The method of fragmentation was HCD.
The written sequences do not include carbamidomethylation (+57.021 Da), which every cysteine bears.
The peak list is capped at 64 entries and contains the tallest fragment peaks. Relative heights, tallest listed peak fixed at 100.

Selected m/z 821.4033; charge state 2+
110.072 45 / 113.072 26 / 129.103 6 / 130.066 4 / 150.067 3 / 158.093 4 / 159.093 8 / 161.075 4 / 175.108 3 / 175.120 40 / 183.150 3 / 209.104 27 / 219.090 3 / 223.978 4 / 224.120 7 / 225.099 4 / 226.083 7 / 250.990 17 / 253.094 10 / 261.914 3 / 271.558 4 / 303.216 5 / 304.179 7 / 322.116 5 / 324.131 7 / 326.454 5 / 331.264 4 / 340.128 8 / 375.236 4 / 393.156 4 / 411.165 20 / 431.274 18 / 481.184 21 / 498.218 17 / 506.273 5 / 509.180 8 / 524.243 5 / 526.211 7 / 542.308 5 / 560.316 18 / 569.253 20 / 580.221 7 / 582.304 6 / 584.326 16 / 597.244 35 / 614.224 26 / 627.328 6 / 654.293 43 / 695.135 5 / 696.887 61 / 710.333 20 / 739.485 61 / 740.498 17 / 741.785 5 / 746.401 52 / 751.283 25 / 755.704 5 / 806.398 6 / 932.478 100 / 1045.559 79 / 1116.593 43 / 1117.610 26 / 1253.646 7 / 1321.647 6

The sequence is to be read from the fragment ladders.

The precursor is at m/z 821.4033, its charge is 2+, and its neutral mass is 1640.792 Da.

Stepping through the y ions from the C-terminus, beginning from water plus a proton (19.018):
y1 175.120: +156.102 = R
y2 303.216: +128.096 = K
y3 431.274: +128.058 = Q
y4 560.316: +129.042 = E
y5 746.401: +186.085 = W
y6 932.478: +186.077 = W
y7 1045.559: +113.081 = L/I
y8 1116.593: +71.034 = A
y9 1253.646: +137.053 = H
MH+ - last y ion: 388.15 = a stretch that the mass alone does not identify

b ions in order from the N-terminus, measured from a proton (1.007):
b 526.211: +525.204 = a stretch that the mass alone does not identify
b 597.244: +71.033 = A
b 710.333: +113.089 = L/I

So far the sequence reads [gap 388.15]HALWWEQKR, with masses in place of the unread parts. Each L may be isoleucine.

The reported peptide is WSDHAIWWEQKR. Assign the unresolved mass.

388.15 = WSD (calculated 388.138)
Whole peptide: calculated 1640.785 Da, measured 1640.792.

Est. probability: 99%
Identified fragments: 175.120 is y1 | 303.216 is y2 | 431.274 is y3 | 560.316 is y4 | 746.401 is y5 | 932.478 is y6 | 1045.559 is y7 | 1116.593 is y8 | 1253.646 is y9 | 627.328 is y9++ | 526.211 is b4 | 597.244 is b5 | 710.333 is b6 | 158.093 is y1-NH3 | 542.308 is y4-H2O | 569.253 is a5 | 209.104 is int. HA | 225.099 is int. DH-CO | 253.094 is int. DH | 322.116 is int. SDH-H2O | 324.131 is int. DHA | 340.128 is int. SDH | 411.165 is int. SDHA | 110.072 is imm. H | 159.093 is imm. W